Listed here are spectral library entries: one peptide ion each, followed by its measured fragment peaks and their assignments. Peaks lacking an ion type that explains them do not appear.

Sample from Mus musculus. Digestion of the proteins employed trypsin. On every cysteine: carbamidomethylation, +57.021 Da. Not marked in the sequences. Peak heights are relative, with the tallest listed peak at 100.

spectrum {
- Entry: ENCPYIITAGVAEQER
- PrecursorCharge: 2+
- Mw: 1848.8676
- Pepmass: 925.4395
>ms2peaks
484.1483 [12] = b4-17
561.2550 [17] = y4
646.2300 [10] = b5-18
647.2169 [10] = b5-17
664.2330 [12] = b5
723.8845 [39] = y13^2+
760.3068 [15] = b6-17
777.3132 [10] = b6
788.3933 [33] = y7
795.3724 [9] = y14-17^2+
803.8940 [10] = y14^2+
804.3909 [18] = y14^2+ M+1
872.3978 [10] = b7-18
890.4086 [25] = b7
960.4757 [100] = y9
991.4484 [13] = b8
1044.4799 [11] = b9-18
1186.6301 [9] = y11
1446.7463 [18] = y13
}
Est. probability: 0.99